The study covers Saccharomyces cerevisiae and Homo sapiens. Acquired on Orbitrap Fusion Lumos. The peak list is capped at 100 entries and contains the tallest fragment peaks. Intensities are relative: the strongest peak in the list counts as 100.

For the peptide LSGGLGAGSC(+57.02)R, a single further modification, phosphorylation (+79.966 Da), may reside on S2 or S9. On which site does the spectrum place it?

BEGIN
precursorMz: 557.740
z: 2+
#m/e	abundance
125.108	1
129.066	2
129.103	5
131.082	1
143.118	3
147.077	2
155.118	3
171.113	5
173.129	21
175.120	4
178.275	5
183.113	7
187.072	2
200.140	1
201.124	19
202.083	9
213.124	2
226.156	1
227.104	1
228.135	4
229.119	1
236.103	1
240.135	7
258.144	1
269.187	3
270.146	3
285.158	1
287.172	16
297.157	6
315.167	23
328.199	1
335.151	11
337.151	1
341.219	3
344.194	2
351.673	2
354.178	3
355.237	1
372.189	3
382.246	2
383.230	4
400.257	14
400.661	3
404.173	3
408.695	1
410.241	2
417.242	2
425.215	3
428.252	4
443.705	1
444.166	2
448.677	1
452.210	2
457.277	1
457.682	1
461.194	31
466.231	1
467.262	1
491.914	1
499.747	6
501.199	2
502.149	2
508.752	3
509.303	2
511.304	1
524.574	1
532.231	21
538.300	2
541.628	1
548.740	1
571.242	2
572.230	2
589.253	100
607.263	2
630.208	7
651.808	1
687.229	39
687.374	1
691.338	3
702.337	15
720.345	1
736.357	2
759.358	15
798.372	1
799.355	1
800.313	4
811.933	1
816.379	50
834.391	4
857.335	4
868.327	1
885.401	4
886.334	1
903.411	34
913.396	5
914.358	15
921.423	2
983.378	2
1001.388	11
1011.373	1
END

The residue carrying it is S9: LSGGLGAGS(+79.97)C(+57.02)R. The ion evidence from b2 at 201.124, b4 at 315.167 and y6 at 687.229 matches a modified S9 and not a modification on S2.

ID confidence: 0.99
Peak annotations: 589.25 y6-H3PO4, 816.38 y9-H3PO4, 687.23 y6, 903.41 y10-H3PO4, 461.19 y4-H3PO4, 315.17 b4, 173.13 a2, 532.23 y5-H3PO4, 201.12 b2, 287.17 a4, 759.36 y8-H3PO4, 702.34 y7-H3PO4, 914.36 y9, 400.26 a5, 1001.39 y10, 335.15 y2, 202.08 internal SGG, 183.11 b2-H2O, 240.14 b3-H2O, 630.21 y5, 297.16 b4-H2O, 171.11 internal GL, 857.34 y8, 175.12 y1, 800.31 y7, 428.25 b5, 228.14 internal GGL, 143.12 internal GL-CO, 508.75 p-H3PO4++, 400.66 y7++, 404.17 y3-H3PO4, 410.24 b5-H2O, 452.21 y10-H3PO4++, 501.20 y10++, 502.15 y3, 129.07 internal GA, 351.67 y7-H3PO4++, 538.30 b7-H2O, 983.38 y10-H2O, 467.26 b6-H2O, 548.74 p-H2O++, 408.70 y9-H3PO4++, 457.68 y9++, 285.16 internal GGLG, 448.68 y9-H2O++, 258.14 b3